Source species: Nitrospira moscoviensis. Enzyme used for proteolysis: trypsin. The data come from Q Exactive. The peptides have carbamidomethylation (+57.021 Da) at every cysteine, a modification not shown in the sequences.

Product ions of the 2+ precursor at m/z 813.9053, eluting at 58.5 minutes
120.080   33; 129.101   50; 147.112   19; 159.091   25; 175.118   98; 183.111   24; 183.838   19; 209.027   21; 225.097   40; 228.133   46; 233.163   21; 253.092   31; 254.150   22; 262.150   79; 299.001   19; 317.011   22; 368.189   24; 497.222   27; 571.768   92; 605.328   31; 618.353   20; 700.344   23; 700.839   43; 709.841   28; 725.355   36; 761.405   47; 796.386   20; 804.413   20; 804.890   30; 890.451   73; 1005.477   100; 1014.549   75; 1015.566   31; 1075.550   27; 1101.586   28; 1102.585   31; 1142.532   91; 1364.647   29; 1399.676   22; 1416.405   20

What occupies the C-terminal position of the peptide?
It is arginine (R).

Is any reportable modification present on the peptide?
The answer is no.

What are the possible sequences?
LNTGVHDEGVWLMR
Confidence: 0.99

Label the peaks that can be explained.
175.118 y1+; 605.328 y4+; 761.405 y6+; 890.451 y7+; 1005.477 y8+; 1142.532 y9+; 571.768 y9++; 1399.676 y12+; 700.344 y12++; 228.133 b2+; 368.189 b4-H2O+; 804.890 precursor-H2O++; 225.097 int(HD-CO); 253.092 int(HD); 159.091 immonium W

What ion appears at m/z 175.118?
Peak at m/z 175.118, assigned y1+: the last residue (R), charge 1+.

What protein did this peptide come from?
Putative Peptidase M16 (NITMOv2_4602, A0A0K2GJE6), residues 351 to 364.